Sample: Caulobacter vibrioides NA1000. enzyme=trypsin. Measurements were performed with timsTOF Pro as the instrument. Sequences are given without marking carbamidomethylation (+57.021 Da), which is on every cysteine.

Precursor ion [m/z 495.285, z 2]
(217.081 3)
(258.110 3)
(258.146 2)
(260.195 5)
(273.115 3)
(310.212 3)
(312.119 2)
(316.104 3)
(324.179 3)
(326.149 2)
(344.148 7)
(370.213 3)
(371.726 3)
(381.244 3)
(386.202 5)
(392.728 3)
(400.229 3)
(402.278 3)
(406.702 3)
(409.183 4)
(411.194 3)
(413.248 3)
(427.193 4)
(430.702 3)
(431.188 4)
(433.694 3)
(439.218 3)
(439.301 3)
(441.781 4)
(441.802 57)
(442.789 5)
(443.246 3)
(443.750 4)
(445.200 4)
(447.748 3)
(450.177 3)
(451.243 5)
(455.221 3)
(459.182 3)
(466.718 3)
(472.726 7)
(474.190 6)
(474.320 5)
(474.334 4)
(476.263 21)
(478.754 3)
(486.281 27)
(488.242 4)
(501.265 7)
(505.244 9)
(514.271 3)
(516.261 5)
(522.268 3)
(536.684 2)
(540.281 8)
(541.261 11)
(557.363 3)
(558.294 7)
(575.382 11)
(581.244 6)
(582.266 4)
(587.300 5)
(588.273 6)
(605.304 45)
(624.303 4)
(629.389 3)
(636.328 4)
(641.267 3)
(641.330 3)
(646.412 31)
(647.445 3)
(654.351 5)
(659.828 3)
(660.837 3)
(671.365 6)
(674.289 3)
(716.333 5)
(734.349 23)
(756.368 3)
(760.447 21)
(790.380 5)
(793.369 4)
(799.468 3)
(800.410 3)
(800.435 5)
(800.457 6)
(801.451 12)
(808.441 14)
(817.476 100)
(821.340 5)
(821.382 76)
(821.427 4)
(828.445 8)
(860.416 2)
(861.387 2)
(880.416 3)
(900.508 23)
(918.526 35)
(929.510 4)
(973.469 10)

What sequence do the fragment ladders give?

The precursor at m/z 495.285 with charge 2+ has a neutral mass of 988.555 Da.

The y ions, taken from the C-terminus, build up from water plus a proton (19.018):
y2 260.195: +241.177 = tentatively K + L/I, order unknown
y4 474.334: +214.139 = tentatively L/I + T, order unknown
y5 575.382: +101.048 = T
y6 646.412: +71.030 = A
y7 760.447: +114.035 = N
y8 817.476: +57.029 = G
y9 918.526: +101.050 = T
Spacing between the final y ion and MH+: 71.04 = A

Together the steps give ATGNAT[214.139 Da][241.177 Da], with each open stretch written as its mass.

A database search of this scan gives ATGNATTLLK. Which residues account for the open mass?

214.139 = TL (calculated 214.132)
241.177 = LK (calculated 241.179)
Its calculated mass is 988.555 Da, and the precursor gives 988.555.

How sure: 0.99
Fragment ions: 260.195 y2; 474.334 y4; 575.382 y5; 646.412 y6; 760.447 y7; 817.476 y8; 918.526 y9; 557.363 y5-H2O; 629.389 y6-NH3; 371.726 y7-H2O²⁺; 799.468 y8-H2O; 800.457 y8-NH3; 900.508 y9-H2O; 326.149 b4-H2O; 486.281 parent-H2O²⁺
Further peaks fit a co-eluting peptide: GISEEAVMR (2+), giving 258.146 b3; 476.263 y4; 605.304 y5; 734.349 y6; 821.382 y7